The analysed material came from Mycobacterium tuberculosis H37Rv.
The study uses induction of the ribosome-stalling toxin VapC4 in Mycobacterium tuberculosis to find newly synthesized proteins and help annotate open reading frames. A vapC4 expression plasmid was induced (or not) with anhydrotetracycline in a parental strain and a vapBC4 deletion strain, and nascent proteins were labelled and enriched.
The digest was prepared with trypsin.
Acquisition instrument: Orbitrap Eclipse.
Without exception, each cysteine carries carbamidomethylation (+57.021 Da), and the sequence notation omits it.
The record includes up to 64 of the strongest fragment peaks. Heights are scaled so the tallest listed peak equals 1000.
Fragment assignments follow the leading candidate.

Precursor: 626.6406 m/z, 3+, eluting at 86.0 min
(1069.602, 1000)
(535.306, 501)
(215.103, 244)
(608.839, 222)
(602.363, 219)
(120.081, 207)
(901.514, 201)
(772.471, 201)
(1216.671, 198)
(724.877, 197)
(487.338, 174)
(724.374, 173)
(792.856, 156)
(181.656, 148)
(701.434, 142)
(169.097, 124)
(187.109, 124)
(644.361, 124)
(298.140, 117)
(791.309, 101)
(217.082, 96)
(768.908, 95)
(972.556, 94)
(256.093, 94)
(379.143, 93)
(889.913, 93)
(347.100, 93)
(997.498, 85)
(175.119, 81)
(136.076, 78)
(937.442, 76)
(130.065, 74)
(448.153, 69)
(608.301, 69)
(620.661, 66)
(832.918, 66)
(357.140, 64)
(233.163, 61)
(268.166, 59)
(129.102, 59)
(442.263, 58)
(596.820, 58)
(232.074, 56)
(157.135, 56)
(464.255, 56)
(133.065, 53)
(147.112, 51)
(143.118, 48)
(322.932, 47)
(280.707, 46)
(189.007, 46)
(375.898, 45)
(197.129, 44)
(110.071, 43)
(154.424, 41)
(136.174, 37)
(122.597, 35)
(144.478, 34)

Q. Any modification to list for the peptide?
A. None.

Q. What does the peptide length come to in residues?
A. It has 17 residues.

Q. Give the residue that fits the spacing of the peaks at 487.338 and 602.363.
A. A gap of 115.025 fits aspartate (D), residue mass 115.027.

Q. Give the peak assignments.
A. 147.112 y1 +K | 487.338 y4 +ALR | 602.363 y5 +D | 701.434 y6 +V | 772.471 y7 +A | 901.514 y8 +E | 972.556 y9 +A | 1069.602 y10 +P | 535.306 y10(2+) | 1216.671 y11 +F | 608.839 y11(2+) | 644.361 y12(2+) +A | 724.374 y13(2+) +C | 215.103 b2 +VD | 129.102 y1-H2O | 298.140 b3-H2O | 791.309 b7-H2O | 187.109 a2 | 169.097 int. PA | 217.082 int. DT | 232.074 int. CA | 379.143 int. CAF | 448.153 int. TDCA | 120.081 imm. F | 724.877 y13(2+) 13C

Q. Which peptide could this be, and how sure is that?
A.
  VDTDCAFPAEAVDALRK (almost certain)